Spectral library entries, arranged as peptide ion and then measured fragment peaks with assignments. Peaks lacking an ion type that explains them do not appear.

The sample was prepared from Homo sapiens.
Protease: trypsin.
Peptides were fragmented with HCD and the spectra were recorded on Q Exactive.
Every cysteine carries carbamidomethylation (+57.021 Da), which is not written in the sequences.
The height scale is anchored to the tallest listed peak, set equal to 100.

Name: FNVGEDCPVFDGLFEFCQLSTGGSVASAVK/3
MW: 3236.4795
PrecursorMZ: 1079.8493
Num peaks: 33
246.185 9 y2
261.164 9 int. LF
262.120 18 b2
277.121 14 int. FE
289.100 16 int. CQ
308.110 8 int. FC
317.224 8 y3
404.257 19 y4
436.171 10 int. FCQ
459.229 8 int. PVFD
475.296 19 y5
574.371 7 y6
661.399 7 y7
662.273 7 b6
718.417 21 y8
775.440 49 y9
805.297 16 b7-NH3
822.319 14 b7
876.488 44 y10
942.475 9 y18-NH3 2+
945.491 8 y11-H2O
963.524 100 y11
1001.424 11 b9-NH3
1018.445 19 b9
1076.614 37 y12
1148.504 7 b10-NH3
1165.531 9 b10
1280.562 9 b11
1337.563 15 b12
1364.707 23 y14
1433.625 7 b13-NH3
1450.624 17 b13
1511.738 14 y15
Assignment confidence: very strong

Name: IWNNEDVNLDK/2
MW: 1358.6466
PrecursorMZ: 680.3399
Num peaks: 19
102.056 17 imm(E)
129.104 44 y1-H2O
130.088 13 y1-NH3
147.115 36 y1
159.096 47 imm(W)
262.142 24 y2
272.180 65 a2
300.175 45 b2
375.228 12 y3
489.274 35 y4
588.349 21 y5
615.292 10 y10-NH3 2+
703.375 34 y6
832.405 19 y7
946.464 29 y8
1043.476 25 y9-NH3
1060.505 100 y9
1196.538 21 b10-NH3
1246.579 15 y10
Assignment confidence: very strong

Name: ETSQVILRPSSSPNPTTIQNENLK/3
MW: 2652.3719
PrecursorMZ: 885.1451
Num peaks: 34
203.105 14 a2
212.106 30 int. PN
213.089 11 b2-H2O
216.100 21 int. SQ
317.149 14 int. TSQ
428.184 23 b4-H2O
446.186 12 b4
527.254 33 b5-H2O
545.264 13 b5
617.329 20 y5
684.867 15 y12 2+
685.372 17 y12 2+ M+1
728.374 16 y13 2+
745.396 37 y6
839.431 13 b16-NH3 2+
858.483 28 y7
863.947 17 y16 2+
909.518 13 b8-H2O
927.538 35 b8
941.986 24 y17 2+
998.522 39 y18 2+
1046.557 15 y19-NH3 2+
1055.061 50 y19 2+
1055.568 73 y19 2+ M+1
1060.553 25 y9
1104.584 29 y20 2+
1157.625 100 y10
1203.617 13 y22-NH3 2+
1267.665 34 b12-H2O
1271.666 14 y11
1285.681 49 b12
1368.698 19 y12
1478.768 15 b14-H2O
1496.758 44 b14
Assignment confidence: very strong

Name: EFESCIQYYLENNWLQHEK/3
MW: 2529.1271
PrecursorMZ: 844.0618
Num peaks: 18
249.125 100 a2
259.110 53 b2-H2O
277.123 25 b2
388.154 40 b3-H2O
413.217 46 y3
541.279 28 y4
654.365 30 y5
737.373 26 y11 2+
818.902 23 y12 2+
840.440 25 y6
874.427 49 y13-NH3 2+
882.928 25 y13 2+
883.436 30 y13 2+ M+1
954.493 26 y7
1197.575 61 y9
1310.657 54 y10
1473.705 66 y11
1636.762 36 y12
Assignment confidence: very strong